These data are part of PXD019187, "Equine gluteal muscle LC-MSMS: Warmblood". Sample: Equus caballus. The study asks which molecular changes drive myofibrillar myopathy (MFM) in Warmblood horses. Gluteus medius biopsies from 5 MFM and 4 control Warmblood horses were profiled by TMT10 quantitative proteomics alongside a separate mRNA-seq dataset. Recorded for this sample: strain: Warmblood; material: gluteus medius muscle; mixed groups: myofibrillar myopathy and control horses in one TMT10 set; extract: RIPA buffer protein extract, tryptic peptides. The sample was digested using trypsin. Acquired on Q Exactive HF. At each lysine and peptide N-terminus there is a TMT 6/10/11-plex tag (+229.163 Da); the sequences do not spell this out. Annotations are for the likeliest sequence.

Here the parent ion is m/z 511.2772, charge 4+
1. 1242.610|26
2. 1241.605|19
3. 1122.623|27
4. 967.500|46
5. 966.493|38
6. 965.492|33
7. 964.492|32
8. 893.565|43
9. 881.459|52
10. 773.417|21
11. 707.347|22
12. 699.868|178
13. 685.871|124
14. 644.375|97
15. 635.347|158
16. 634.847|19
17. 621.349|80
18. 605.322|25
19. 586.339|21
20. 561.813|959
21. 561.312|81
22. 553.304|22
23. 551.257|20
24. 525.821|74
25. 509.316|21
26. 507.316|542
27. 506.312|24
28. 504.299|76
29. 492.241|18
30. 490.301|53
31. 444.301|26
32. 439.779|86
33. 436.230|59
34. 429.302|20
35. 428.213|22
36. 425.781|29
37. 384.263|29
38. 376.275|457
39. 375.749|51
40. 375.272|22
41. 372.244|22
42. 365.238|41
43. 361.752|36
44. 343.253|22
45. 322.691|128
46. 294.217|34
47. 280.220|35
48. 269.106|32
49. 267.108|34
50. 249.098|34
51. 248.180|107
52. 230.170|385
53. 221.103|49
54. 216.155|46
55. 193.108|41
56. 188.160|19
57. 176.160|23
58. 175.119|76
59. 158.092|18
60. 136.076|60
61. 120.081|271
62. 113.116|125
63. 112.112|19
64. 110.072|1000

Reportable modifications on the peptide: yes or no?
Modifications to report: none.

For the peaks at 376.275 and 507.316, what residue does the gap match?
Here the gap is 131.041, a match for methionine (M) with its residue mass of 131.040.

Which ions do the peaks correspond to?
* 376.275 = y1 +K
* 507.316 = y2 +M
* 644.375 = y3 +H
* 322.691 = y3^2
* 773.417 = y4 +E
* 294.217 = b1^2 +K
* 375.749 = b2^2 +Y
* 439.779 = b3^2 +Q
* 504.299 = b4^2 +E
* 1122.623 = b5 +D
* 561.813 = b5^2
* 635.347 = b6^2 +F
* 699.868 = b7^2 +E
* 553.304 = b5-17^2
* 249.098 = internal-EH-18
* 267.108 = internal-EH
* 269.106 = internal-HM
* 110.072 = imm(H)
* 120.081 = imm(F)
* 136.076 = imm(Y)
* 230.170 = tag ion

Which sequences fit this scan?
KYQEDFEHMK
Estimated confidence: firm
Other possibilities: none close

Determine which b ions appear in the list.
b1, b2, b3, b4, b5, b6 and b7.

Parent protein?
Nebulin (NEB, F6U1P4), residues 307 to 316.

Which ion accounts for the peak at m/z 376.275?
Assignment for m/z 376.275: y1, i.e. the last residue (K), charge 1+.

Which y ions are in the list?
y1, y2, y3 and y4.